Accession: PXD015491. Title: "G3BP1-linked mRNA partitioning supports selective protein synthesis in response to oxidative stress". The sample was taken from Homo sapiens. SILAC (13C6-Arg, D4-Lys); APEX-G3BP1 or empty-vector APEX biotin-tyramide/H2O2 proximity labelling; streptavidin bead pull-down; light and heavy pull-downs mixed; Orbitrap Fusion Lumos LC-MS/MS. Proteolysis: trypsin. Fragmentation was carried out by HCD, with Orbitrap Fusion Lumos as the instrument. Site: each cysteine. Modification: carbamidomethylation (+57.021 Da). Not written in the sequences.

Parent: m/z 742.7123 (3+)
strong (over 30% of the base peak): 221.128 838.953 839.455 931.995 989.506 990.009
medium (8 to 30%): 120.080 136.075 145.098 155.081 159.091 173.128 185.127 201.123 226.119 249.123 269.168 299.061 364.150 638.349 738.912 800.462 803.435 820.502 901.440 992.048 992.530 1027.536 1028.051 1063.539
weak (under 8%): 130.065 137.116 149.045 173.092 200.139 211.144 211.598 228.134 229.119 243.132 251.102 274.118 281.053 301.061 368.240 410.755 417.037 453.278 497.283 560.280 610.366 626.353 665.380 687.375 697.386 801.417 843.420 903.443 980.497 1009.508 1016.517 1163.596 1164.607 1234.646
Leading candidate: TFDWAEFR(+10.01)PIQQALAQER(+10.01) [secure, 99%]
Modifications: a heavy SILAC label on R8 and a heavy SILAC label on R18 | Elemental formula: C88[13C]12H148N20[15N]8O29 | Theoretical neutral mass: 2225.1132 Da | Share of listed intensity explained: 56% | Cleavages seen: 9 of 17 | Organism: Homo sapiens | Order taken from the database: T1-F2, R8-Q12, L14-E17
Assigned peaks:
ion	m/z
y1	185.127
y5	626.353
y6	697.386
y11^2	665.380
y12^2	738.912
y13^2	803.435
y14^2	838.953
y15^2	931.995
y16^2	989.506
b2	249.123
b3	364.150
y16-H2O^2	980.497
a2	221.128
F immonium	120.080
W immonium	159.091
y14^2 13C	839.455
y16^2 13C	990.009